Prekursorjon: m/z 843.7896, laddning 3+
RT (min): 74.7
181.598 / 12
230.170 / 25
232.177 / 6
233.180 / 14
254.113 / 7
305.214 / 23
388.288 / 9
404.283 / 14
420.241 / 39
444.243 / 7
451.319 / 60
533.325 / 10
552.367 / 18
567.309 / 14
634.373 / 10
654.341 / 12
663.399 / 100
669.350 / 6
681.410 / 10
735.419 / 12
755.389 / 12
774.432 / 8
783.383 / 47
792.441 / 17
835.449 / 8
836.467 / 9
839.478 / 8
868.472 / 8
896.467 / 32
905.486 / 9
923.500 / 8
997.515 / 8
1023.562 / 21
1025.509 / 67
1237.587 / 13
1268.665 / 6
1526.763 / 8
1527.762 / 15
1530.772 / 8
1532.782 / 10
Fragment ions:
* 451.319 = y1 +K[TMTpro]
* 552.367 = y2 +T
* 681.410 = y3 +E
* 839.478 = y5 +SA
* 420.241 = y5++
* 1023.562 = y7 +PS
* 404.283 = b1 +[TMTpro]-V
* 533.325 = b2 +E
* 634.373 = b3 +T
* 735.419 = b4 +T
* 836.467 = b5 +T
* 923.500 = b6 +S
* 663.399 = y3-H2O
* 905.486 = b6-H2O
* 305.214 = intact tag
Possible sequences:
#1 [TMTpro]-VETTTSLENGGLPSSAETK[TMTpro] 99%
Modified residues: a TMTpro tag on the N-terminus and a TMTpro tag on K19; Share of listed intensity explained: 48%; Bonds covered: 11 of 18; Species: Mus musculus; Neutral mass: 2528.347 Da; Stretches of unproven order: L7-L12, P13-S14, S15-A16
Likely interfering peptide: [TMTpro]-DFSELEPDK[TMTpro], 2+, precursor 844.46. Ions: b2 567.309, b3 654.341, b4 783.383, y4 792.441, b5 896.467, b6 1025.509, b8 1237.587, y8 1268.665

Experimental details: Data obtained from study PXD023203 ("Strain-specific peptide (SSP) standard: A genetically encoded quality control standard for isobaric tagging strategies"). The origin of the sample is Mus musculus. The sample: material: liver; mixed channels: liver from 8 mouse strains (129S1/SvImJ, A/J, C57BL/6J, CAST/EiJ, NOD/ShiLtJ, NZO/HlLtJ, PWK/PhJ, WSB/EiJ). Digestion of the proteins employed trypsin. Recorded with HCD fragmentation (instrument: Orbitrap Eclipse).